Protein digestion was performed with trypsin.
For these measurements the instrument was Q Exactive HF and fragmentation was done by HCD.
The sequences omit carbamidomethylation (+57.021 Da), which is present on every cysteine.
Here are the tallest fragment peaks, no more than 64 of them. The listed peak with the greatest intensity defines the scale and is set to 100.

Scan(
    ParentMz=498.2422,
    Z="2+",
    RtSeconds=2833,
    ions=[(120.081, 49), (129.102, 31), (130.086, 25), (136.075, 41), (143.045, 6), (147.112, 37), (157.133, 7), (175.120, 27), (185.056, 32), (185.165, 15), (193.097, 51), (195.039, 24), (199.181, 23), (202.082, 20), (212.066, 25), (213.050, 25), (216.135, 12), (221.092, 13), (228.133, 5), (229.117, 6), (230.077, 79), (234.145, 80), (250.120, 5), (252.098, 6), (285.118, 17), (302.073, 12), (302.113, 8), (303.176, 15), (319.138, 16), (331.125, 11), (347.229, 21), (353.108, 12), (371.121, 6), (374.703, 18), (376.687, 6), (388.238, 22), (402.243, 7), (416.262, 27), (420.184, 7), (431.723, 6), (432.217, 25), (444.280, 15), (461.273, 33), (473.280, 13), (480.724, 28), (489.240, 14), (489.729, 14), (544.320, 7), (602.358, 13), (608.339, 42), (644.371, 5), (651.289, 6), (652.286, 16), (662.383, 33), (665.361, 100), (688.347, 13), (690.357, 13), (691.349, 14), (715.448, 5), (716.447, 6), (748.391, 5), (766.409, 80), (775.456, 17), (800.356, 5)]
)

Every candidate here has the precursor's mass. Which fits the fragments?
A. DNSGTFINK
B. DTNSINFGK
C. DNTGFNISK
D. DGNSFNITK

C, peptide DNTGFNISK.

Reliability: very strong
Ions assigned: 120.08 -> imm F, 129.10 -> y1-H2O, 130.09 -> y1-NH3, 147.11 -> y1, 202.08 -> a2, 212.07 -> b2-H2O, 213.05 -> b2-NH3, 216.14 -> y2-H2O, 228.13 -> int(NI), 230.08 -> b2, 234.15 -> y2, 319.14 -> int(GFN), 331.13 -> b3, 347.23 -> y3, 371.12 -> b4-NH3, 374.70 -> y7-H2O(2+), 431.72 -> y8-H2O(2+), 432.22 -> y8-NH3(2+), 461.27 -> y4, 489.24 -> precursor-H2O(2+), 489.73 -> precursor-NH3(2+), 608.34 -> y5, 665.36 -> y6, 748.39 -> y7-H2O, 766.41 -> y7